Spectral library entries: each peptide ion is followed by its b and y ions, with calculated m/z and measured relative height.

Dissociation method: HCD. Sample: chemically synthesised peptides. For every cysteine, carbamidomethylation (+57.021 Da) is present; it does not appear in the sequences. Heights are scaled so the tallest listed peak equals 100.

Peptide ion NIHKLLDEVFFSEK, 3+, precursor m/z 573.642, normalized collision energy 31
147.11 23 y1
228.13 14 b2
276.16 15 y2
329.17 4 y5^2
360.23 4 b6^2
363.19 38 y3
365.19 12 b3
417.75 3 b7^2
482.27 12 b8^2
493.29 4 b4
510.26 49 y4
531.80 11 b9^2
605.33 3 b10^2
606.37 12 b5
657.32 100 y5
677.87 15 y11^2
678.87 11 b11^2
719.46 4 b6
746.40 63 y12^2
756.39 29 y6
834.48 3 b7
963.53 12 b8
1000.46 25 y8
1062.59 4 b9
1113.55 10 y9
1226.63 19 y10

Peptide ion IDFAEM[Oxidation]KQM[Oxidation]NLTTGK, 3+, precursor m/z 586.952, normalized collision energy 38
147.11 53 y1
204.13 100 y2
229.12 98 b2
305.18 99 y3
376.19 15 b3
406.23 81 y4
447.22 2 b4
454.73 2 y8^2
518.78 15 y9^2
519.31 16 y5
592.29 16 y10^2
633.36 29 y6
656.82 6 y11^2
692.33 17 y12^2
765.87 6 y13^2
780.39 21 y7
823.38 7 y14^2
908.45 22 y8
979.46 3 b8
1036.55 17 y9
1183.58 2 y10

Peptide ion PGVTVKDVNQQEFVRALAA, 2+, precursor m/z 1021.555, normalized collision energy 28
155.08 14 b2
254.15 34 b3
355.20 37 b4
454.27 39 b5
501.31 31 y5
582.36 31 b6
600.38 10 y6
697.39 26 b7
747.45 23 y7
794.93 17 y14^2
796.46 28 b8
844.46 12 y15^2
849.45 25 b15^2
876.49 17 y8
884.97 22 b16^2
894.98 35 y16^2
910.50 15 b9
941.51 100 b17^2
944.52 11 y17^2
973.03 16 y18^2
977.03 92 b18^2
1004.55 24 y9
1038.56 8 b10
1132.61 17 y10
1166.62 9 b11
1246.65 46 y11
1295.66 9 b12
1345.72 36 y12
1442.73 3 b13
1460.75 63 y13
1541.80 10 b14
1588.84 48 y14
1687.91 10 y15

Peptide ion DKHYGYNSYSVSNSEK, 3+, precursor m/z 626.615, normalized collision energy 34
147.11 18 y1
244.13 6 b2
276.16 8 y2
332.17 3 y6^2
363.19 32 y3
381.19 7 b3
382.67 3 b6^2
439.69 10 b7^2
457.22 4 y8^2
477.23 18 y4
483.21 11 b8^2
544.25 10 b4
564.26 83 y5
564.74 4 b9^2
601.27 6 b5
608.26 3 b10^2
663.33 36 y6
750.36 100 y7
764.34 8 b6
878.38 7 b7
913.43 17 y8
965.41 11 b8
1000.46 8 y9

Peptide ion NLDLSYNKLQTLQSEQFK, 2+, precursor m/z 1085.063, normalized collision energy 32
147.11 13 y1
228.13 100 b2
294.18 47 y2
343.16 80 b3
422.24 27 y3
456.25 13 b4
543.28 13 b5
551.28 20 y4
638.31 67 y5
732.40 7 y12^2
766.37 40 y6
813.93 13 y13^2
857.44 20 y14^2
879.46 40 y7
913.99 40 y15^2
971.50 33 y16^2
980.50 47 y8
1028.04 7 y17^2
1061.56 27 b9
1108.56 60 y9
1189.62 20 b10
1221.65 67 y10
1290.67 7 b11
1349.74 33 y11
1403.75 13 b12
1463.79 33 y12
1626.85 27 y13
1713.88 33 y14
1941.99 7 y16

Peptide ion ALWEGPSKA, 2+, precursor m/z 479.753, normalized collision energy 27
185.13 30 b2
218.15 5 y2
305.18 2 y3
371.21 13 b3
387.69 47 y7^2
402.23 12 y4
435.23 1 b8^2
444.23 7 y8^2
459.26 67 y5
500.25 8 b4
557.27 2 b5
588.30 45 y6
741.36 1 b7
774.38 100 y7
887.46 4 y8

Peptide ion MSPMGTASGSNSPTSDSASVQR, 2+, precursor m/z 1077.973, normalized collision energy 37
175.12 19 y1
219.08 4 b2
303.18 14 y2
316.13 7 b3
402.25 9 y3
489.28 19 y4
504.19 2 b5
560.32 11 y5
605.24 2 b6
647.35 69 y6
762.37 17 y7
849.41 19 y8
950.45 10 y9
968.94 9 y20^2
1047.51 100 y10
1134.54 42 y11
1248.58 24 y12
1335.61 20 y13
1392.64 40 y14
1479.67 56 y15
1550.70 25 y16
1651.75 6 y17
1708.77 12 y18
1839.81 4 y19

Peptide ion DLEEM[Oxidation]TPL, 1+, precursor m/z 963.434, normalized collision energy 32
229.12 53 b2
229.15 100 y2
330.20 24 y3
358.16 42 b3
487.20 43 b4
634.24 17 b5
735.29 11 b6

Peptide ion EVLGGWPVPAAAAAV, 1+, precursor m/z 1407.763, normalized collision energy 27
402.23 2 y5
456.25 5 b5
570.32 100 y7
642.32 34 b6
739.38 14 b7
766.45 53 y9
838.45 32 b8
935.50 2 b9
952.53 10 y10
1006.54 8 b10
1009.55 4 y11
1066.57 4 y12
1077.57 8 b11
1148.61 8 b12
1179.65 3 y13
1219.65 6 b13
1290.68 5 b14

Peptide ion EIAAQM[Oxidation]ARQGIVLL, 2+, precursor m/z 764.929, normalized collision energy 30
132.10 13 y1
243.13 54 b2
245.19 83 y2
314.17 30 b3
344.25 6 y3
385.21 11 b4
508.25 11 b9^2
513.27 6 b5
536.76 100 b10^2
593.31 37 b11^2
642.84 14 b12^2
798.52 17 y7
887.44 12 b8
1015.50 8 b9
1016.59 21 y9
1072.52 46 b10
1144.65 18 y10
1185.60 55 b11
1215.69 18 y11
1284.67 49 b12
1286.72 18 y12

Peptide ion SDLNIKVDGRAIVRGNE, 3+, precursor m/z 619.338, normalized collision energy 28
430.19 13 b4
486.27 100 y9^2
543.79 7 y10^2
593.32 20 y11^2
657.37 47 y12^2
713.91 20 y13^2
770.93 27 y14^2
827.47 7 y15^2
885.47 20 b8

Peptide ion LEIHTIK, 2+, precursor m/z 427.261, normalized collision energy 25
147.11 16 y1
243.13 56 b2
260.20 4 y2
306.20 14 y5^2
356.22 2 b3
361.24 16 y3
370.72 9 y6^2
493.28 5 b4
498.30 28 y4
594.32 10 b5
611.39 100 y5
707.41 5 b6
740.43 57 y6